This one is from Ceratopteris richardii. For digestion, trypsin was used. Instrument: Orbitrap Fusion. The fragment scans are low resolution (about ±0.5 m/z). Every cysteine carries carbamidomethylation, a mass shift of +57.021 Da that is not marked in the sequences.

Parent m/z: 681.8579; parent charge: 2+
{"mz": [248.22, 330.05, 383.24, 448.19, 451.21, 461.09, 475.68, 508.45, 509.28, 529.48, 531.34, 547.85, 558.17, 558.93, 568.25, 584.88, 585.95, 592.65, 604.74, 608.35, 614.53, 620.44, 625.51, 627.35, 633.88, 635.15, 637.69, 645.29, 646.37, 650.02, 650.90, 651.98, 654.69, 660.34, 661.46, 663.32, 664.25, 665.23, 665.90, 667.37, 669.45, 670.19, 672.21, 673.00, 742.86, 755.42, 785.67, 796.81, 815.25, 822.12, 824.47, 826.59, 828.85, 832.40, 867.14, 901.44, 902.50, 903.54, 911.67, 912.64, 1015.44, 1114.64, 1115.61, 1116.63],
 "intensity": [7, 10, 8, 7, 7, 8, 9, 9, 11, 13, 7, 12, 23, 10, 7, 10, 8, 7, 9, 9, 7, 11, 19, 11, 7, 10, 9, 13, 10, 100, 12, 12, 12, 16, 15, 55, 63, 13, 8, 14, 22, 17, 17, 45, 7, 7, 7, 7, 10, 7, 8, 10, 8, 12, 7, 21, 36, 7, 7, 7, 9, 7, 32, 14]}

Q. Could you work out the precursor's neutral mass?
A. The neutral mass is 1361.701 Da, from (m/z − 1.00728) × 2.

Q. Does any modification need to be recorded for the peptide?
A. Yes - acetylation on the N-terminus and oxidation on M7.

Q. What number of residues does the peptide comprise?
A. Number of residues: 12.

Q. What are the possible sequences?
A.
* [+42.0106]-ASFLSHM[+15.9949]LGLTK (almost certain, 99%)

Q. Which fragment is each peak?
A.
y2: 248.22
b3-H2O: 330.05
b4: 461.09
y9^2: 508.45
y5: 531.34
y11^2: 625.51
y6-H2O: 660.34
b6-H2O: 667.37
p-H2O^2: 673.00
b7: 832.40
y8: 902.50
y8 isotope: 903.54
y9: 1015.44
b10: 1115.61
b10 isotope: 1116.63

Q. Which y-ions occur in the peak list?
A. y2, y5, y8, y9 and y11.

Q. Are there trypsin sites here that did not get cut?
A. Count: 0.

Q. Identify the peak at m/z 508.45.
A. Peak at m/z 508.45, assigned y9^2: the last 9 residues (LSHMLGLTK), charge 2+.

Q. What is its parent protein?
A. Lipoxygenase (KP509_04G079300, A0A8T2UUN2), residues 2 to 13.